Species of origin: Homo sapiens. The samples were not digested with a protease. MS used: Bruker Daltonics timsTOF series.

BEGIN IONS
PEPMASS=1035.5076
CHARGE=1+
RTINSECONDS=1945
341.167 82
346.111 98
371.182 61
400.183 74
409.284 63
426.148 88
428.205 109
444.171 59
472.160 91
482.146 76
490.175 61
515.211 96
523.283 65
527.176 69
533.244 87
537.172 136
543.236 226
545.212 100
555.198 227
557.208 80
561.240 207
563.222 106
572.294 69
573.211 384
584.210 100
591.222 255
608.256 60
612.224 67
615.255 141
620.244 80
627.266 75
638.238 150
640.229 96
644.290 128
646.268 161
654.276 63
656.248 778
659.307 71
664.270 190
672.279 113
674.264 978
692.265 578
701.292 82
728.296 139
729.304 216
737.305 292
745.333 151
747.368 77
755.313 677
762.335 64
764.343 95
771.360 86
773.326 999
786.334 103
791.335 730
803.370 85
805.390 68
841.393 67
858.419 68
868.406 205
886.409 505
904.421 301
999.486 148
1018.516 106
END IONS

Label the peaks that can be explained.
490.175: b_5
591.222: b_6
692.265: b_7
791.335: b_8
904.421: b_9
472.160: b_5-H2O
573.211: b_6-H2O
674.264: b_7-H2O
773.326: b_8-H2O
886.409: b_9-H2O
563.222: a_6
664.270: a_7

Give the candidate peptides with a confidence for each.
TEDSGTTVLL
Confidence: 0.99
Not ruled out: none

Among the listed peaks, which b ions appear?
b5, b6, b7, b8 and b9.